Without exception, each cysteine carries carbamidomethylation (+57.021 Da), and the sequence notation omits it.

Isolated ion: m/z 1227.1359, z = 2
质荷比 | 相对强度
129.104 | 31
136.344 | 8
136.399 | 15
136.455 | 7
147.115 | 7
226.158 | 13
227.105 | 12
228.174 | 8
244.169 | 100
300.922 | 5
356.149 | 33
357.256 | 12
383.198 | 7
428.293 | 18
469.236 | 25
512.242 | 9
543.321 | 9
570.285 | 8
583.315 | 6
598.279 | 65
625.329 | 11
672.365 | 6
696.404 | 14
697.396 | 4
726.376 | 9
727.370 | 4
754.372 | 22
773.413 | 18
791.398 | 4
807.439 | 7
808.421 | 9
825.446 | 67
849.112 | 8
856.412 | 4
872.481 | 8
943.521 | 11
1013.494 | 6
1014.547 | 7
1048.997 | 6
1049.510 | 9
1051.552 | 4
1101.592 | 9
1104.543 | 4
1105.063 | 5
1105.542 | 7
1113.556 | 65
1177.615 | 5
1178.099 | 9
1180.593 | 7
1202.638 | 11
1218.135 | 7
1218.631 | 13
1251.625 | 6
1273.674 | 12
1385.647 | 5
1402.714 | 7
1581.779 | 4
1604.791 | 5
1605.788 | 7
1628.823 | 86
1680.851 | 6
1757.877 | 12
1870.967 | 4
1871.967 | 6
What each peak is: y2 at 244.169, y16 at 1628.823, b7 at 825.446, internal PEELE at 598.279, y21^2 at 1113.556, internal PEE at 356.149, y1-18 at 129.104, internal PEEL at 469.236, y4 at 428.293, y7 at 773.413, b6 at 696.404, p-17^2 at 1218.631, y2-18 at 226.158, y17 at 1757.877, internal PE at 227.105, y3 at 357.256, y13 at 1273.674, y12 at 1202.638, y9 at 943.521, y11 at 1101.592, b7-17 at 808.421, y5 at 543.321, y8 at 872.481, b2 at 228.174, b21^2 at 1105.542, y1 at 147.115, y10 at 1014.547, p-18^2 at 1218.135, b10 at 1180.593, y14 at 1402.714, b7-18 at 807.439, b5 at 583.315, b11 at 1251.625, y18+i at 1871.967, b16 at 1680.851, y6 at 672.365, b20^2 at 1048.997, b19^2 at 1013.494, y22^2 at 1177.615, y18 at 1870.967, y21-18^2 at 1104.543, b9 at 1051.552, b15^2 at 791.398, b15 at 1581.779
Likeliest peptide: VKPEELEPEEATSAAVTEDALPK (99%)
Explained intensity: 83% | Bonds covered: 19 of 22 | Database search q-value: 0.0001 | Protein: PTS system mannose-specific EIIAB component (RAK27_14615, A0AAW9JTM5) | Residues: 128-150 | Observed mass: 2452.257 Da

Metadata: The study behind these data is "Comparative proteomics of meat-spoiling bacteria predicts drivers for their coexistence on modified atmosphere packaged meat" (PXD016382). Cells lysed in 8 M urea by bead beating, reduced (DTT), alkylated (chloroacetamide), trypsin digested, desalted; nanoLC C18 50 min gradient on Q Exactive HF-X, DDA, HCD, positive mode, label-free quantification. The sample: material: bacterial cells; medium: meat simulation medium; time: exponential growth phase. Digestion enzyme: trypsin. The measurements used Q Exactive HF-X as the mass spectrometer and HCD for fragmentation.